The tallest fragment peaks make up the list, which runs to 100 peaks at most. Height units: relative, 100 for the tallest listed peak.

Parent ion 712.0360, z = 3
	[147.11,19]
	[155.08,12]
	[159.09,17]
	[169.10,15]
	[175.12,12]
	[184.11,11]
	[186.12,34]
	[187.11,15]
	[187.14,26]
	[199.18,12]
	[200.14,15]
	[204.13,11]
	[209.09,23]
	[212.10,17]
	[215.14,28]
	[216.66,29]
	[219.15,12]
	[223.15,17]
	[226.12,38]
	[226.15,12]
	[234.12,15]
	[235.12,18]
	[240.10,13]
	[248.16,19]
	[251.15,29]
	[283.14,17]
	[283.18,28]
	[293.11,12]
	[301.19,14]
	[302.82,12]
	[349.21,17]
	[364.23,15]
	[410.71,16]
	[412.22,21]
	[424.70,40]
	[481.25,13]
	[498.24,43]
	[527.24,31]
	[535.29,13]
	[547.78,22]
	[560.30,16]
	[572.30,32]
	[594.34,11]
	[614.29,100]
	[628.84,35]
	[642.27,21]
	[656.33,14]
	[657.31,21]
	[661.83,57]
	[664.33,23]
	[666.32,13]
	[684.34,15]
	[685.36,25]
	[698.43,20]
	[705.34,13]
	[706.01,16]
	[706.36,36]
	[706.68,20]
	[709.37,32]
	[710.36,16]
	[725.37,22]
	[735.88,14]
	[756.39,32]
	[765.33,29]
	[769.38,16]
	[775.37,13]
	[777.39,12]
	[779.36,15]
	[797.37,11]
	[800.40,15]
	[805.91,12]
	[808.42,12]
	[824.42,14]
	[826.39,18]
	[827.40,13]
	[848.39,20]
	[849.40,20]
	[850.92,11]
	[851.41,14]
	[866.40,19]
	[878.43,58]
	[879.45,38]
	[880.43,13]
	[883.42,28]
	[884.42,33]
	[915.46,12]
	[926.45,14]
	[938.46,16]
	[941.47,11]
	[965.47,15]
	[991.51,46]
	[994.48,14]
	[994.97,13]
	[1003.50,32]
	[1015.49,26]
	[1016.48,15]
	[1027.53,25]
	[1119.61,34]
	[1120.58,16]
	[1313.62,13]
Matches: {"KGTFTDDLHKLVDEWTTK": "high"}
Precursor error: +5.6 ppm; Backbone bonds with an ion: 15 of 17; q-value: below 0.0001; Protein's organism: Mus musculus; Neutral mass: 2133.086 Da; Residues the ladder does not order: T3-F4
Fragment annotation:
mz,ion
147.11,y1 +K
248.16,y2 +T
349.21,y3 +T
664.33,y5 +EW
779.36,y6 +D
991.51,y8 +LV
1119.61,y9 +K
560.30,y9^2
850.92,y14^2
1003.50,y17^2 +GTF
186.12,b2 +KG
535.29,b5 +TFT
765.33,b7 +DD
878.43,b8 +L
1015.49,b9 +H
572.30,b10^2 +K
628.84,b11^2 +L
735.88,b13^2 +VD
800.40,b14^2 +E
994.48,b17^2 +WTT
915.46,y15-18^2
994.97,y17-17^2
169.10,b2-17
706.36,parent-17^3
159.09,imm W

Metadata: The specimen is from Mus musculus. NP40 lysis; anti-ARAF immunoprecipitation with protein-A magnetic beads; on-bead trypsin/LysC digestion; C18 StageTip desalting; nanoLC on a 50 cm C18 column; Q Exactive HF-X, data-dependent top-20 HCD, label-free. Conditions of this sample: strain: NRAS-mutated mouse melanoma cells; material: cultured melanoma cells; medium: HAM F-12 with 10% fetal bovine serum; extract: anti-ARAF immunoprecipitation, on-bead tryptic digest. Enzymatic digestion was performed using trypsin. Which instrument and fragmentation? Q Exactive HF-X and HCD.